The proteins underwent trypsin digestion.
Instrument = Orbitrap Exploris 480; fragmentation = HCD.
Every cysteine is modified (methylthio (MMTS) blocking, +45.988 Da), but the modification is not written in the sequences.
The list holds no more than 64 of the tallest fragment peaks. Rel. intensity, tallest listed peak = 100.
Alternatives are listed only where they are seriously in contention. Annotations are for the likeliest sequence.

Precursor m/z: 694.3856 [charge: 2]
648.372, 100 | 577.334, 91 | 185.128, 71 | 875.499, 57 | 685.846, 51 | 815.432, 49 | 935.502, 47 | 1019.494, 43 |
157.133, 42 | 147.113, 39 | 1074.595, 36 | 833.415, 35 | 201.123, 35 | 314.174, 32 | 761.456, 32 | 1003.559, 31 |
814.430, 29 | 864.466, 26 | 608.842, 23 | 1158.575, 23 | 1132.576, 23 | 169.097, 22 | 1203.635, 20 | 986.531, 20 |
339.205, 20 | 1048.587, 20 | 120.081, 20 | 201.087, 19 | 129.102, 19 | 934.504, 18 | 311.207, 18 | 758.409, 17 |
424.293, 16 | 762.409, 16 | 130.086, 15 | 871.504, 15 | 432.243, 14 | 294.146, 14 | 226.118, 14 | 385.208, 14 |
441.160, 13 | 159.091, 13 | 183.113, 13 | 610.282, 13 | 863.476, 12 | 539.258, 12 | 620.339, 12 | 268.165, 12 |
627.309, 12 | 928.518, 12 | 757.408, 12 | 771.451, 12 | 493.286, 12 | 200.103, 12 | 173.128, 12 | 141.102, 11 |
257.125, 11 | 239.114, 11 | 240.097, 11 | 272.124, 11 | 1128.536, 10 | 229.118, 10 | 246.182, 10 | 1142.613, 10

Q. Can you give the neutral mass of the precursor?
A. First m/z − 1.00728, then × 2: 1386.757 Da.

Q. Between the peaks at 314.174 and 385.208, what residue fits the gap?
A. A residue mass of 71.037, that of alanine (A), matches the observed gap of 71.034.

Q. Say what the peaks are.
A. 147.113 -> y1; 246.182 -> y2; 577.334 -> y5; 648.372 -> y6; 761.456 -> y7; 875.499 -> y8; 1003.559 -> y9; 1074.595 -> y10; 1203.635 -> y11; 185.128 -> b2; 314.174 -> b3; 385.208 -> b4; 627.309 -> b6; 129.102 -> y1-H2O; 130.086 -> y1-NH3; 986.531 -> y9-NH3; 610.282 -> b6-NH3; 157.133 -> a2; 141.102 -> int. AP-CO; 169.097 -> int. AP; 200.103 -> int. AQ; 201.087 -> int. AE; 272.124 -> int. AEA; 120.081 -> imm. F

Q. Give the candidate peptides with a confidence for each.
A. LAEAQNIAPSFVK
Confidence: 0.99

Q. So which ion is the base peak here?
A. The ion observed at m/z 648.372 is y6. It represents the last 6 residues (APSFVK), charge 1+.

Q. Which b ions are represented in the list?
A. b2, b3, b4 and b6.

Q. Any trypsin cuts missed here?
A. No, none.